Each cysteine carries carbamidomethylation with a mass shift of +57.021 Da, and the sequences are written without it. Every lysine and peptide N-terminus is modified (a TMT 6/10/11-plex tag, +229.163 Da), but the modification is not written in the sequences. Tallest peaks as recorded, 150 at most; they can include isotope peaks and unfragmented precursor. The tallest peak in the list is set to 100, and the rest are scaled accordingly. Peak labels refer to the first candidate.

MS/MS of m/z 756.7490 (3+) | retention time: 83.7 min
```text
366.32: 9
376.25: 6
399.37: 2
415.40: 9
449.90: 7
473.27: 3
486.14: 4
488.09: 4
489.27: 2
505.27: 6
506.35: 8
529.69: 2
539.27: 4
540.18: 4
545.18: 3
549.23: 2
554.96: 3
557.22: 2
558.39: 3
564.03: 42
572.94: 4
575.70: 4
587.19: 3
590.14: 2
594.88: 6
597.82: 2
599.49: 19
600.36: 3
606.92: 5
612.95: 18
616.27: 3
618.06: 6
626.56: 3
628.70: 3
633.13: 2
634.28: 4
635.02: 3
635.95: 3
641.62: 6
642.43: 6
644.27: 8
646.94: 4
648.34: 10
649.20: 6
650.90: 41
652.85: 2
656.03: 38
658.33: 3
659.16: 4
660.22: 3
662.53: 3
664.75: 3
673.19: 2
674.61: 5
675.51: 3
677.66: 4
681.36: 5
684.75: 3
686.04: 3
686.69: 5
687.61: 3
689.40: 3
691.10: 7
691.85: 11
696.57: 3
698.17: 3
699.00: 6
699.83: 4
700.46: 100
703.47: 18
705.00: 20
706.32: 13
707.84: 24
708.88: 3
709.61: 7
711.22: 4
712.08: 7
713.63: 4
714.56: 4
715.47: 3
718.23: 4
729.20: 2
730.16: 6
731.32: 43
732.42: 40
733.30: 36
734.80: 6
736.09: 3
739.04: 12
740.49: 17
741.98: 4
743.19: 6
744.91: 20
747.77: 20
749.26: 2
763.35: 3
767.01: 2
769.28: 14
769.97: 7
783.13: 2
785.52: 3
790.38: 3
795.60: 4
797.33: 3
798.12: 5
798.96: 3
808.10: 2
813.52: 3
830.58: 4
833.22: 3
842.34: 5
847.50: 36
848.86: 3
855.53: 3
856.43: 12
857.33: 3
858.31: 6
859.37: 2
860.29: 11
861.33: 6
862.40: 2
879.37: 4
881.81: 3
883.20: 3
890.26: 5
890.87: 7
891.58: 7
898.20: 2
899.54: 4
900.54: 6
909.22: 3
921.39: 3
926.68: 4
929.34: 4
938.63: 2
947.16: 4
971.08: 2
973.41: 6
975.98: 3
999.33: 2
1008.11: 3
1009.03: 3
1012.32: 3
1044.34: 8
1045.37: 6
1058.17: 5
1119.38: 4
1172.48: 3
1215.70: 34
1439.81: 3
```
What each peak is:
  376.25 y1
  505.27 y2
  634.28 y3
  731.32 y4
  366.32 y4^2
  860.29 y5
  973.41 y6
  1044.34 y7
  700.46 b2
  415.40 b3^2
  612.95 b6^2
  648.34 b7^2
  705.00 b8^2
  564.03 b6-H3PO4^2
  599.49 b7-H3PO4^2
  656.03 b8-H3PO4^2
  769.28 b9^2 or b10-H3PO4^2
  861.33 y5 iso1
  1045.37 y7 iso1
First choice: KLES[+79.9663]LDALEPEEK - 99%
Mods: phosphorylation on S4 | Calculated monoisotopic mass: 2267.2270 Da | Mass error: -0.8 ppm | Bonds covered: 9 of 12 | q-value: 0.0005 | From protein: Kinesin-like protein KIF22 (KIF22, Q14807) | Residues: 559-571 | Protein's organism: Homo sapiens | Neutral mass: 2267.225 Da | Order not shown by the fragments: K1-L2, S4-D6

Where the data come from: The sample was obtained from Homo sapiens. Experimental condition: strain: HEK293T; material: cells; extract: phosphopeptide enrichment (Fe-NTA); fraction: 5. Digestion enzyme: trypsin. These are CID spectra acquired on Orbitrap Fusion Lumos. The fragment scans are low resolution (about ±0.5 m/z).